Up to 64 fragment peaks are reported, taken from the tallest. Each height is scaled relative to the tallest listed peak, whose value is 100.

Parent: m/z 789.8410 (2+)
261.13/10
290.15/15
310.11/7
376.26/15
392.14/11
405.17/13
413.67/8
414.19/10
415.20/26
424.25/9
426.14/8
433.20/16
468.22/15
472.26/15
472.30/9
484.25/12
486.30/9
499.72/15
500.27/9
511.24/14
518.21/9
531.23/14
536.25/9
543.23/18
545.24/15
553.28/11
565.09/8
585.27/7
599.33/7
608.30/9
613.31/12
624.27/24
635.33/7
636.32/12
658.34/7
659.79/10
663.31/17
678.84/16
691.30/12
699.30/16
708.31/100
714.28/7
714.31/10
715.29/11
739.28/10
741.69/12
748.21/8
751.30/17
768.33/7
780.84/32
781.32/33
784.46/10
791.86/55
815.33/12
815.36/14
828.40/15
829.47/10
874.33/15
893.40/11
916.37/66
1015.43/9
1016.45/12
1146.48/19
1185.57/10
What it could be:
1. YPATMVTTGDHDDR, 99%
Molecular formula: C65H99N19O25S
Theoretical neutral mass: 1577.6780 Da
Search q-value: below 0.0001
Order not shown by the fragments: G9-H11, D13-R14
Assignments:
y13++ 708.31
y8 916.37
precursor-NH3++ 781.32
precursor-H2O++ 780.84
b4-H2O 415.20
y11++ 624.27
y10 1146.48
b6 663.31
y13-H2O++ 699.30
b4 433.20
y2 290.15
y9-NH3++ 499.72
y3 405.17
y7 815.33
y12++ 659.79
b2 261.13
y9 1015.43
internal-GDH 310.11
y6 714.28

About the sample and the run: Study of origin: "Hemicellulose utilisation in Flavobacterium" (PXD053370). The sample originates from Flavobacterium sp. F52. Proteins were subjected to digestion with trypsin. The measurements were made on Orbitrap Fusion.